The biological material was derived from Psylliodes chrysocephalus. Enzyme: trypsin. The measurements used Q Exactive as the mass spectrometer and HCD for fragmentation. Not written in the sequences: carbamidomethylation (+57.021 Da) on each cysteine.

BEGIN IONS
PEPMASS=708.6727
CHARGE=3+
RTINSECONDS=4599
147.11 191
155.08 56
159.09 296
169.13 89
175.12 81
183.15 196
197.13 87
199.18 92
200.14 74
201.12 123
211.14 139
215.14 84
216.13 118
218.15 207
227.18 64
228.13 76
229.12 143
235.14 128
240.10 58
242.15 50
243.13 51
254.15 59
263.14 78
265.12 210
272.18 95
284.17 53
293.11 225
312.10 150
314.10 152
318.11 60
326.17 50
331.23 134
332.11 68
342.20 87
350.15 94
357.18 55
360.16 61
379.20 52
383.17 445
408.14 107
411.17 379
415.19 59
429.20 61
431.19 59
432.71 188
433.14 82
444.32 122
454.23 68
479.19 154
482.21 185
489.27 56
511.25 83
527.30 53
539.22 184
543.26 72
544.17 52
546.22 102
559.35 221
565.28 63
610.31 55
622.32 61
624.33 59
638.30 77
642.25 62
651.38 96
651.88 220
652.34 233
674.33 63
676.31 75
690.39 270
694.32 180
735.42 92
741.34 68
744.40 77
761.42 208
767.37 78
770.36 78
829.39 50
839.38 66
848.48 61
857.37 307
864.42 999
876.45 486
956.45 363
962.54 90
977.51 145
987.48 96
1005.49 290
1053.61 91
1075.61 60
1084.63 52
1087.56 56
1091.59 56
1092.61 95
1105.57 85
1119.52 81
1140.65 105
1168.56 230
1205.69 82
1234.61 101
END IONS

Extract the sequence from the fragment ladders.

A neutral mass of 2122.996 Da follows from the precursor at m/z 708.6727 with charge 3+.

y series, C-terminal end first, starting from the mass of water plus a proton (19.018):
y1 147.11: +128.09 = K
y2 218.15: +71.04 = A
y3 331.23: +113.08 = L/I
y4 444.32: +113.09 = L/I
y5 559.35: +115.03 = D
y6 690.39: +131.04 = M
y7 761.42: +71.03 = A
y8 876.45: +115.03 = D
y9 1005.49: +129.04 = E
y10 1168.56: +163.07 = Y
Spacing between the final y ion and MH+: 955.44 = a stretch that the mass alone does not identify

b ladder, read from the N-terminal end, beginning with a proton (1.007):
b2 216.13: +215.12 = tentatively K + S, order unknown
b3 379.20: +163.07 = Y
b4 565.28: +186.08 = W
b5 694.32: +129.04 = E
b7 956.45: +262.13 = tentatively V + Y, order unknown
b8 1119.52: +163.07 = Y

The steps fix [215.12]YWE[262.13]YEDAMDLLAK, where a mass stands for residues that they leave open. L is written for L/I.

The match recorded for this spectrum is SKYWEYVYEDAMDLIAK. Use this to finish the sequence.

SK weighs 215.127, for the gap of 215.12.
YV weighs 262.132, for the gap of 262.13.
Whole peptide: calculated 2122.992 Da, measured 2122.996.

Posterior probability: 99%
Explained peaks: y1+ 147.11, y2+ 218.15, y3+ 331.23, y4+ 444.32, y5+ 559.35, y6+ 690.39, y7+ 761.42, y8+ 876.45, y9+ 1005.49, y10+ 1168.56, b2+ 216.13, b3+ 379.20, b4+ 565.28, b5+ 694.32, b6++ 429.20, b7+ 956.45, b8+ 1119.52, y2-H2O+ 200.14, y2-NH3+ 201.12, y7-NH3+ 744.40, y9-H2O+ 987.48, b5-H2O+ 676.31, b6-H2O+ 839.38, int DAM 318.11, int DLI 342.20, int MDL 360.16, int YED 408.14, int AMDL 431.19, int DAMD 433.14, int YWE 479.19, int YWEY 642.25, immonium W 159.09